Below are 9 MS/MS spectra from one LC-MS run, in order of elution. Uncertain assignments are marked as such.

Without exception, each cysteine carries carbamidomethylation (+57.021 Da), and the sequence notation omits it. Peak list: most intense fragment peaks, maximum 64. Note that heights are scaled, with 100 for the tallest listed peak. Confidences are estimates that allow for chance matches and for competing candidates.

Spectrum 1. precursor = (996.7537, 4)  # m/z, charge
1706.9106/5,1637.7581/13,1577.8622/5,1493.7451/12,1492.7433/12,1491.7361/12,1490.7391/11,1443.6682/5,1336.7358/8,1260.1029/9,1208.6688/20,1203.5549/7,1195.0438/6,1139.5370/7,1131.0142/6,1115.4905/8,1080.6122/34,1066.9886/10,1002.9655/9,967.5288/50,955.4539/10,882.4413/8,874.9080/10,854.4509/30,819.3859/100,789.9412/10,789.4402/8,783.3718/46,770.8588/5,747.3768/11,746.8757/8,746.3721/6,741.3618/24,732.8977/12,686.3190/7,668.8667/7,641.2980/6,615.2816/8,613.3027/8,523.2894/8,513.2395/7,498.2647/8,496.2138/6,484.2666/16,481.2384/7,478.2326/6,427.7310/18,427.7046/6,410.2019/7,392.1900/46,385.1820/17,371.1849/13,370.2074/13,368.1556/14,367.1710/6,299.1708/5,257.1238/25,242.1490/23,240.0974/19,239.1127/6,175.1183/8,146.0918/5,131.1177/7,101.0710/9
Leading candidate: RAQQEQLLLQKQ[+0.9840]LQQQQQQPPSQLCTAPASSHER 0.80 / RAQQEQLLLQKQLQQQQQQPPSQLCTAPASSHER as its M+1 isotope 0.15
A deamidated peptide is hard to tell from a heavier isotope of the unmodified one.
Protein: PALM2-AKAP2 fusion protein (PALM2AKAP2, Q9Y2D5)
Position in protein: 503-536
Organism: Homo sapiens
What each peak is (first sequence): {"y15++": 819.3859, "b8": 967.5288, "y7": 783.3718, "y7++": 392.1900, "b9": 1080.6122, "b7": 854.4509, "int QQ": 257.1238, "b6": 741.3618, "int QL": 242.1490, "b10": 1208.6688, "b7++": 427.7310, "int QQQ": 385.1820, "b4": 484.2666, "y15": 1637.7581, "b6++": 371.1849, "int LQQ": 370.2074, "y9": 955.4539, "y16-NH3++": 874.9080, "b13++": 789.9412, "y19-NH3++": 1066.9886, "imm. Q": 101.0710, "y22++": 1260.1029, "y18-NH3++": 1002.9655, "b5": 613.3027, "int PPSQL": 523.2894, "y1": 175.1183, "y10": 1115.4905, "y5": 615.2816, "int LQQQ": 498.2647, "y21++": 1203.5549, "int QPPS": 410.2019, "int QQQQ": 513.2395, "y20++": 1139.5370, "y6": 686.3190, "y21-NH3++": 1195.0438, "y8++": 427.7046, "y20-NH3++": 1131.0142, "y9++": 478.2326, "y13": 1443.6682, "y14++": 770.8588}

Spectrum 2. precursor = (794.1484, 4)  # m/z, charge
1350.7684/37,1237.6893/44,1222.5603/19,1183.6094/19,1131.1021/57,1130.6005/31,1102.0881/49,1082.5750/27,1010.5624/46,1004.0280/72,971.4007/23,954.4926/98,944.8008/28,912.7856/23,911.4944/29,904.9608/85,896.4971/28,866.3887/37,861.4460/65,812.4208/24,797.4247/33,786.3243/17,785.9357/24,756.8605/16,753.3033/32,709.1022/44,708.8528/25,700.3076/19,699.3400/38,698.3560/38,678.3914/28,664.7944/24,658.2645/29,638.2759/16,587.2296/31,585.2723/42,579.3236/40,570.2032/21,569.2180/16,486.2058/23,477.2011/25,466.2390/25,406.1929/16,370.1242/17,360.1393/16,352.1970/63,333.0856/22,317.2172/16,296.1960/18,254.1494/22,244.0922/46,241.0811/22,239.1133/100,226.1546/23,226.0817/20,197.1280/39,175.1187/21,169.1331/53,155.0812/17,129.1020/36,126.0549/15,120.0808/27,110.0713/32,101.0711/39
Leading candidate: QEEEAAQQGPVVVSPASDYKDKYSHLIGK 0.90
Protein: Sperm-associated antigen 7 (SPAG7, O75391)
Position in protein: 145-173
Organism: Homo sapiens
What each peak is: {"y17++": 954.4926, "y16++": 904.9608, "y18++": 1004.0280, "y15++": 861.4460, "y21++ 13C": 1131.1021, "y20++": 1102.0881, "a1": 101.0711, "y1-H2O": 129.1020, "imm. H": 110.0713, "y21++": 1130.6005, "b5": 587.2296, "b6": 658.2645, "b9": 971.4007, "b2-NH3": 241.0811, "int GPV": 254.1494, "b5-NH3": 570.2032, "int PVV": 296.1960, "b7": 786.3243, "b3-NH3": 370.1242, "b5-H2O": 569.2180, "y3": 317.2172}

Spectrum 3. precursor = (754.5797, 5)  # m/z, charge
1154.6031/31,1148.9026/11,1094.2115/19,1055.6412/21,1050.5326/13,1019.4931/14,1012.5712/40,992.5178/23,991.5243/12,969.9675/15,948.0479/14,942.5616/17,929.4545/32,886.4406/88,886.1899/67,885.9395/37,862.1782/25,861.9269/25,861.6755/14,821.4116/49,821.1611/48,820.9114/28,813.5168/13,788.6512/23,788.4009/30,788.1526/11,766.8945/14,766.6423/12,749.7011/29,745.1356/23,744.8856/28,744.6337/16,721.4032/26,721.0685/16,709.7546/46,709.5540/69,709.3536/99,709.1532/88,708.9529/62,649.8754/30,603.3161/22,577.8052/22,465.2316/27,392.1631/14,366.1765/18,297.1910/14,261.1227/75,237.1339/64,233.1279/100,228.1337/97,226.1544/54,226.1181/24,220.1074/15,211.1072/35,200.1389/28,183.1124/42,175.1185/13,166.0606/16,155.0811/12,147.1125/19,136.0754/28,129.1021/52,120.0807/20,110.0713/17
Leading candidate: INPYMSSPCHIEMILTEKEQIVPKPEEEVAQK as its M+1 isotope 0.90
Protein: Large ribosomal subunit protein uL22 (RPL17, P18621)
Position in protein: 136-167
Organism: Homo sapiens
What each peak is: {"y30^5 13C2": 709.3536, "b2": 228.1337, "y30^5 13C": 709.1532, "y30^5 13C3": 709.5540, "y30^5": 708.9529, "y1-H2O": 129.1021, "b2-NH3": 211.1072, "y8": 929.4545, "y10": 1154.6031, "imm. Y": 136.0754, "a2": 200.1389, "y8++": 465.2316, "y25+++": 992.5178, "y10++": 577.8052, "y28+++": 1094.2115, "y1": 147.1125, "imm. H": 110.0713, "a3": 297.1910, "y27+++": 1050.5326, "y17++": 991.5243}

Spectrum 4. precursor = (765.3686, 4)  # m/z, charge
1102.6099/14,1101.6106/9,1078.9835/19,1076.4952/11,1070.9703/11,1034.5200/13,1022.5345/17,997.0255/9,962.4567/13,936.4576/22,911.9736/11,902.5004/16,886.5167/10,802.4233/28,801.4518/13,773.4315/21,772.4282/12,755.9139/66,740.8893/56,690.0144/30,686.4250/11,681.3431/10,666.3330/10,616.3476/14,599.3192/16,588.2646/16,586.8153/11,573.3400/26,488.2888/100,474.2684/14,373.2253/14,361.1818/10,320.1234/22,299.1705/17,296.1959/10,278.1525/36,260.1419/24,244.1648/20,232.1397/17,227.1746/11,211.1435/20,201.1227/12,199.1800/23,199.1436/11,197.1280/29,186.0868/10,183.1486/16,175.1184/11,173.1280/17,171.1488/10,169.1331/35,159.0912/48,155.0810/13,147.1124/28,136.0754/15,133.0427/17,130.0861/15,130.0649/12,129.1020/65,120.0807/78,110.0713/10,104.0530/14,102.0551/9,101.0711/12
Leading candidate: MKLTVIDTPGFGDHINNENCWQPIMK 0.99
Protein: Septin-9 (SEPTIN9, Q9UHD8)
Position in protein: 356-381
Organism: Homo sapiens
What each peak is: {"y4": 488.2888, "imm. F": 120.0807, "y1-H2O": 129.1020, "imm. W": 159.0912, "y2": 278.1525, "y6": 802.4233, "y1": 147.1124, "b5": 573.3400, "b2": 260.1419, "int FGD": 320.1234, "int PI": 211.1435, "y18++": 1078.9835, "imm. C(cam)": 133.0427, "int TV-CO": 173.1280, "b8": 902.5004, "int PI-CO": 183.1486, "y5-NH3": 599.3192, "y1-NH3": 130.0861, "imm. M": 104.0530, "y5": 616.3476, "b4": 474.2684, "b3": 373.2253, "int PG": 155.0810, "b7": 801.4518, "y7": 962.4567, "imm. Q": 101.0711, "int TV": 201.1227, "b6": 686.4250, "y8": 1076.4952, "imm. H": 110.0713, "imm. E": 102.0551}

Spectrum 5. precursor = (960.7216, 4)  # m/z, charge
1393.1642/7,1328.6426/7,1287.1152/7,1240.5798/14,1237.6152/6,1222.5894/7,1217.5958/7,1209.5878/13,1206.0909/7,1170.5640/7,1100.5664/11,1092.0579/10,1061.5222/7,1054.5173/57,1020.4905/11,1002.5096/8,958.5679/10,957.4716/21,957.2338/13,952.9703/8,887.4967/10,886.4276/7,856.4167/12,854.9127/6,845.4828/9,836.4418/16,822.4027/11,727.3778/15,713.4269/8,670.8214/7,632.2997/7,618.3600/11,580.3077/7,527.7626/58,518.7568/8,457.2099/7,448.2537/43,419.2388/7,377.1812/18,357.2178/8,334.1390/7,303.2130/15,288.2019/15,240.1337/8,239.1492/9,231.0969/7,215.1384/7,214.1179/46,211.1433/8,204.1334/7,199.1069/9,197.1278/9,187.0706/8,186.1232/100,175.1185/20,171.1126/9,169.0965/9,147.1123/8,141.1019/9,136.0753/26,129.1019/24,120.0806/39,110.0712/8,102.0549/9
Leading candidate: NVYATTVGTPYKGGNLYHTDVSLFGEPTEFEYLR as its M+1 isotope 0.90
Protein: Golgin subfamily A member 4 (GOLGA4, Q13439)
Position in protein: 2146-2179
Organism: Homo sapiens
What each peak is: {"a2": 186.1232, "y8++": 527.7626, "y8": 1054.5173, "b2": 214.1179, "imm. F": 120.0806, "imm. Y": 136.0753, "y7": 957.4716, "y1": 175.1185, "b3": 377.1812, "y5": 727.3778, "y2": 288.2019, "y10": 1240.5798, "y6": 856.4167, "y17++": 1020.4905, "int TP": 199.1069, "imm. E": 102.0549, "int TP-CO": 171.1126, "y8-H2O++": 518.7568, "imm. H": 110.0712, "int GE": 187.0706, "int FGE": 334.1390, "y4": 580.3077, "b26++": 1393.1642, "b6-H2O": 632.2997, "int TE": 231.0969, "b23-H2O++": 1217.5958, "b25++": 1328.6426}

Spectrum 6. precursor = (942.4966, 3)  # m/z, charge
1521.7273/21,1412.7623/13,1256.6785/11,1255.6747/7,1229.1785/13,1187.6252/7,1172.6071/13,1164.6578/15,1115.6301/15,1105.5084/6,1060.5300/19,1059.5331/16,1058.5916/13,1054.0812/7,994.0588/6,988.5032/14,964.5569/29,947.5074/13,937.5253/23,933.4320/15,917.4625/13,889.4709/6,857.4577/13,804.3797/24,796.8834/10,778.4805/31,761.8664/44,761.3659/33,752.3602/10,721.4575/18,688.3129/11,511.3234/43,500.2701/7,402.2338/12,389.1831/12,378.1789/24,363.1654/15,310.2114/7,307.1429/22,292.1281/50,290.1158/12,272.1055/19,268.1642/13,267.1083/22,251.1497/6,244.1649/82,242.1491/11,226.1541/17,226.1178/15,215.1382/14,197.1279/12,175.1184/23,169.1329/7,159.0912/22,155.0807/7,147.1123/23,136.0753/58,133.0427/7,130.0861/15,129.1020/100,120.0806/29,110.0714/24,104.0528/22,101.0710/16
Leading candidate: GTMVETALKEPQGNLYQWGPLPGIPK as its M+1 isotope 0.90
Protein: Zinc finger protein 318 (ZNF318, Q5VUA4)
Position in protein: 436-461
Organism: Homo sapiens
What each peak is: {"y1-H2O": 129.1020, "y2": 244.1649, "imm. Y": 136.0753, "y5": 511.3234, "y8": 778.4805, "y9": 964.5569, "y1": 147.1123, "imm. M": 104.0528, "imm. W": 159.0912, "b10": 1060.5300, "b3-H2O": 272.1055, "y7": 721.4575, "y2-H2O": 226.1541, "imm. Q": 101.0710, "y1-NH3": 130.0861, "int GPL": 268.1642, "b3": 290.1158, "b4": 389.1831, "y11 13C": 1256.6785, "y11": 1255.6747, "y24+++": 889.4709}

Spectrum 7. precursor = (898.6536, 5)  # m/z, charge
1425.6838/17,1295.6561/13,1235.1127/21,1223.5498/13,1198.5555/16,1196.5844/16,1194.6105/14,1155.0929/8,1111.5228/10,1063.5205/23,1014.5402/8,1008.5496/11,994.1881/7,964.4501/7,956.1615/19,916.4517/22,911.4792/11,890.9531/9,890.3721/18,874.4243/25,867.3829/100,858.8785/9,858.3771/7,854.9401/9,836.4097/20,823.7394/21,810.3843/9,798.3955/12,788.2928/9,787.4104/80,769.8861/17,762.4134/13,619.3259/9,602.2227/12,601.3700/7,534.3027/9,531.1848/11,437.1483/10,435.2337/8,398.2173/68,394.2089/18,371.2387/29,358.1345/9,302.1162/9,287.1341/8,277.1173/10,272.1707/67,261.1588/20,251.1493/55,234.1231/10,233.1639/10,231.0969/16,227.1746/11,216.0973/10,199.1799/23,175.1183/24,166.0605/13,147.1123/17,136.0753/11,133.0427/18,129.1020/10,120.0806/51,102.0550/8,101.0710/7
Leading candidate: IHFPLATYAPVISAEKAYHEQLSVAEITNACFEPANQMVK as its M+1 isotope 0.90
What each peak is: {"y7": 787.4104, "b3": 398.2173, "b2": 251.1493, "imm. F": 120.0806, "y9": 1063.5205, "y8": 916.4517, "b26+++": 956.1615, "imm. C(cam)": 133.0427, "y7++": 394.2089, "y1": 147.1123, "y10": 1223.5498, "imm. Y": 136.0753, "y1-H2O": 129.1020, "int CFE": 437.1483, "y5": 619.3259, "b9": 1014.5402, "imm. E": 102.0550, "int TNA": 287.1341, "imm. Q": 101.0710}

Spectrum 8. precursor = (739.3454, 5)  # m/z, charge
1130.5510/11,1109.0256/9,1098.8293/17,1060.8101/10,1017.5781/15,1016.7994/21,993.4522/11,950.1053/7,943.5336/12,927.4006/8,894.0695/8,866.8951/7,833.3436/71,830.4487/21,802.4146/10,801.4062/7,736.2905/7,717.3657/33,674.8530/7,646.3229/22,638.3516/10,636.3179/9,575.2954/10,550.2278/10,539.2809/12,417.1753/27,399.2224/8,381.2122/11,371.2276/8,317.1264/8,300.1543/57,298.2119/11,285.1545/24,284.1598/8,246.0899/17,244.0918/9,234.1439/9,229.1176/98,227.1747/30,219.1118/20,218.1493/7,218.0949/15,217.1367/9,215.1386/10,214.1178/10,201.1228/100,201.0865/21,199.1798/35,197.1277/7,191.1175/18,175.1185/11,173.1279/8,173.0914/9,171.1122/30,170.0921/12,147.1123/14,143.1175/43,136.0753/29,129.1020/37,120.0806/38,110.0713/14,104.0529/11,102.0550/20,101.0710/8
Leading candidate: VEAVNMAEGIIHDTETKMEEFKDQLPADECNK as its M+1 isotope 0.90
Protein: Stress-70 protein, mitochondrial (HSPA9, P38646)
Position in protein: 579-610
Organism: Homo sapiens
What each peak is: {"a2": 201.1228, "b2": 229.1176, "y7": 833.3436, "b3": 300.1543, "int AV-CO": 143.1175, "imm. F": 120.0806, "y1-H2O": 129.1020, "int II-CO": 199.1798, "int AV": 171.1122, "int II": 227.1747, "y7++": 417.1753, "int AVN": 285.1545, "int EA": 201.0865, "y26+++": 1016.7994, "imm. E": 102.0550, "int NM": 246.0899, "int NM-CO": 218.0949, "y1": 147.1123, "imm. H": 110.0713, "imm. M": 104.0529, "b4-H2O": 381.2122, "y4": 550.2278, "int VN": 214.1178, "int DQ": 244.0918, "int EA-CO": 173.0914, "int NMA": 317.1264, "imm. Q": 101.0710, "y15++": 927.4006, "a4": 371.2276, "b4": 399.2224, "y6": 736.2905, "y24+++": 950.1053}

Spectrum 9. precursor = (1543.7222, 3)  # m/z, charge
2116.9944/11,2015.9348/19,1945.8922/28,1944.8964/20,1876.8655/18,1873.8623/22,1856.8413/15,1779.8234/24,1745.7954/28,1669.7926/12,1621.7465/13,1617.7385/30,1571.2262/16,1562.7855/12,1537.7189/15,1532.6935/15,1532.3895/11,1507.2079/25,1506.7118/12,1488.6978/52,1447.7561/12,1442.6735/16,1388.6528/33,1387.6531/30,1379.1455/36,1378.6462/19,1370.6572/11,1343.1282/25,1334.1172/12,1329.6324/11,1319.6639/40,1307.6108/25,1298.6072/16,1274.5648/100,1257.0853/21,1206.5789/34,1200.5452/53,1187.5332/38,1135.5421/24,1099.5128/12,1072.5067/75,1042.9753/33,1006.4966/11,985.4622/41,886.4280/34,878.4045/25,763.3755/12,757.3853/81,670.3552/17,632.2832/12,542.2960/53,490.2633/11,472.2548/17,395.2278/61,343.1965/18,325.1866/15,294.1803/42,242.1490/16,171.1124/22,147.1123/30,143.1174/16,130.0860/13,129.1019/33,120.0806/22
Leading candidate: GLATFCLDKEALKDEYDDLSDLTAAQQETLSDWESQFTFK 0.99
Protein: Membrane-associated progesterone receptor component 1 (PGRMC1, O00264)
Position in protein: 124-163
Organism: Homo sapiens
What each peak is: {"y10": 1274.5648, "y6": 757.3853, "y8": 1072.5067, "y3": 395.2278, "y4": 542.2960, "b21++": 1200.5452, "y12": 1488.6978, "y2": 294.1803, "b17++": 985.4622, "b12": 1319.6639, "y9": 1187.5332, "b25++ 13C": 1379.1455, "b11": 1206.5789, "y7": 886.4280, "y11 13C": 1388.6528, "y1-H2O": 129.1019, "b18++": 1042.9753, "y11": 1387.6531, "y1": 147.1123, "y13": 1617.7385, "y16 13C": 1945.8922, "y14": 1745.7954, "b23++": 1307.6108, "b27++ 13C": 1507.2079, "b24++": 1343.1282, "b8": 878.4045, "b10": 1135.5421, "y15": 1873.8623, "imm. F": 120.0806, "b2": 171.1124, "b22++": 1257.0853, "y16": 1944.8964, "b25++": 1378.6462, "y17": 2015.9348, "b4": 343.1965, "y5": 670.3552, "b5-H2O": 472.2548, "b28++": 1571.2262, "a2": 143.1174, "b26++": 1442.6735, "b3": 242.1490, "b23-H2O++": 1298.6072, "prec-H2O+++": 1537.7189, "b4-H2O": 325.1866, "y15-NH3": 1856.8413, "b29++": 1621.7465, "y1-NH3": 130.0860, "b7": 763.3755, "b13": 1447.7561, "b24-H2O++": 1334.1172, "b30-NH3++": 1669.7926, "b14": 1562.7855, "b6-H2O": 632.2832, "b27++": 1506.7118, "b19++": 1099.5128, "b9": 1006.4966, "b5": 490.2633}

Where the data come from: The sample under study is from Homo sapiens. Recorded for this sample: method: strong cation exchange fractionation; extract: strong cation exchange peptide fraction; fraction: SCX fraction X. Digestion of the proteins employed trypsin. The fragments were produced by HCD.